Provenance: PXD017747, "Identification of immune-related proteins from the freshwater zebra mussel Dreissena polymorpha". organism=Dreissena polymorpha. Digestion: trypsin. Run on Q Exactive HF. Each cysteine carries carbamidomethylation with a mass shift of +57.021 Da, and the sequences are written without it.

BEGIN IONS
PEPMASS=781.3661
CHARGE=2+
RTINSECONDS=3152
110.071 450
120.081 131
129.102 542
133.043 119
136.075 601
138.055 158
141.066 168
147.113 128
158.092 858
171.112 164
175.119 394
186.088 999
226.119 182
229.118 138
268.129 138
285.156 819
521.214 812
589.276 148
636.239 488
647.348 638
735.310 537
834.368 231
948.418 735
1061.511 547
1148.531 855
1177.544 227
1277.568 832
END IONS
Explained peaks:
133.043: imm(C(cam))
158.092: a2
171.112: internal AV
175.119: y1
186.088: b2
229.118: internal VE
268.129: b3-NH3
285.156: b3
521.214: y4
636.239: y5
735.310: y6
834.368: y7
948.418: y8
1061.511: y9
1148.531: y10
1277.568: y11
Best match: NAVESLNVVDCGER
Posterior probability: 99%
Modified residues: only the fixed ones | Elemental formula: C62H104N20O25S | Calculated mass: 1560.7202 Da | Cleavages seen: 10 of 13 | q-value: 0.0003 | Source protein: Basement membrane-specific heparan sulfate proteoglycan core protein (DPMN_129146, A0A9D4H579) | Position in protein: 1396-1409